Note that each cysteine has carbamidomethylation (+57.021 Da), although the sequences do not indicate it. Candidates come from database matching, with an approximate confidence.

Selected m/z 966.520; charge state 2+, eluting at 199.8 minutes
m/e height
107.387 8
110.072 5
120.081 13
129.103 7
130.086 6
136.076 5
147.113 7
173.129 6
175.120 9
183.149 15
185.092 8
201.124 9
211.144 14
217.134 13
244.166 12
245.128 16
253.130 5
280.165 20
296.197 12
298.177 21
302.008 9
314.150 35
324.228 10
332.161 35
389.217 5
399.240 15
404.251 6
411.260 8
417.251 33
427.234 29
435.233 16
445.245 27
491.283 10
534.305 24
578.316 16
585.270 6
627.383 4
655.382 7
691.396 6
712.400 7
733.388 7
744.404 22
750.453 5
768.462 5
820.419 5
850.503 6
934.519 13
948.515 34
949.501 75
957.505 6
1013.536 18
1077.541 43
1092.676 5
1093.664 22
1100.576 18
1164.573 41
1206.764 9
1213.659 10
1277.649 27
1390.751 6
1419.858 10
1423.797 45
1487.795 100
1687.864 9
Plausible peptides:
#1 FPSLPILSPALM(ox)DVPYR, probability 0.99
Modified residues: oxidation on M12
Formula: C91H142N20O24S
Calculated mass: 1931.0227 Da
Backbone bonds with an ion: 10 of 16
Source protein: Glycogen debranching enzyme (AGL, P35573)
Protein's organism: Homo sapiens
Order taken from the database: F1-P2, P9-D13, P15-Y16
Fragment ions: 120.081 -> Imm-F | 136.076 -> Imm-Y | 173.129 -> internal SL-CO | 175.120 -> y(1) | 183.149 -> internal LP-CO | 185.092 -> internal PS | 201.124 -> internal SL | 211.144 -> internal LP | 217.134 -> a(2) | 245.128 -> b(2) | 280.165 -> internal PSL-H2O | 298.177 -> internal PSL | 314.150 -> b(3)-H2O | 324.228 -> internal LPI | 332.161 -> b(3) | 411.260 -> internal SLPI | 417.251 -> a(4) | 427.234 -> b(4)-H2O | 435.233 -> y(3) | 445.245 -> b(4) | 534.305 -> y(4) | 627.383 -> a(6) | 655.382 -> b(6) | 712.400 -> y(13)-CH4SO(2+) | 744.404 -> y(13)(2+) | 750.453 -> b(7)-H2O | 768.462 -> b(7) | 934.519 -> prec-CH4SO(2+) | 957.505 -> prec-H2O(2+) | 1013.536 -> y(9)-CH4SO | 1077.541 -> y(9) | 1100.576 -> y(10)-CH4SO | 1164.573 -> y(10) | 1213.659 -> y(11)-CH4SO | 1277.649 -> y(11) | 1390.751 -> y(12) | 1423.797 -> y(13)-CH4SO | 1487.795 -> y(13)

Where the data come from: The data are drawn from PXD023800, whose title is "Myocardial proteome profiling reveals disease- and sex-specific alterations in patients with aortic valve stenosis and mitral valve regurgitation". Origin (species): Homo sapiens. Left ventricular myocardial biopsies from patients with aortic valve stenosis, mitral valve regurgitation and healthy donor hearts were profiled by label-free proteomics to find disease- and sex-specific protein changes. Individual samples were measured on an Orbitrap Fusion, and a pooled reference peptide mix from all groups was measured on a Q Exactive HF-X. Digestion was done with trypsin. MS2 fragmentation method: HCD.